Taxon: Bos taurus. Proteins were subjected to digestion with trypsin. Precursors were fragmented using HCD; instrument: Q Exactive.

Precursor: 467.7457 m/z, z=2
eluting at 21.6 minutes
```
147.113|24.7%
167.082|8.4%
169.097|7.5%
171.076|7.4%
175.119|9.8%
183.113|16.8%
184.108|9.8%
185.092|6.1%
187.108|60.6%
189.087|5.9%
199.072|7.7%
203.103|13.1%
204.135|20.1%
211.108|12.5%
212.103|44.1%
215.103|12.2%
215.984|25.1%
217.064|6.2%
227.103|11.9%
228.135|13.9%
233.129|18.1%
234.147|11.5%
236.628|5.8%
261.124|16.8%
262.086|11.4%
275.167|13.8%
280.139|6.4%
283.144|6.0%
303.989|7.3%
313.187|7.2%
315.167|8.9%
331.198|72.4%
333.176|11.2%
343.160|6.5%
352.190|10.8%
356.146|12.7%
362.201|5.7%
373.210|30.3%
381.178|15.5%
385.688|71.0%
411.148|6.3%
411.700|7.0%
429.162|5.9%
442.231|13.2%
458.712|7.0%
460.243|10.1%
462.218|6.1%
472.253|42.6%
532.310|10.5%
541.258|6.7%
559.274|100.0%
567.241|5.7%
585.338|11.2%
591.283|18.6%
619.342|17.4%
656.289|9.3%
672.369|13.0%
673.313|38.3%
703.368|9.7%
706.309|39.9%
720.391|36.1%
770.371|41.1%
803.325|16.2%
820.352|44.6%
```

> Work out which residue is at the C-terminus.
K (lysine).

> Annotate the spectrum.
147.113  y1
234.147  y2
362.201  y3
532.310  y5
619.342  y6
720.391  y7
215.103  b2
703.368  y7-NH3
770.371  b8-H2O
187.108  a2
315.167  VQS internal

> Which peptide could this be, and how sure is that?
DVTSAVQSK
Est. probability: 99%
Likely interfering peptide: YPNPEEGK, charge 2, m/z 467.22; its peaks: y2 204.135, b2 261.124, y3 333.176, y4 462.218, y5 559.274, y6 673.313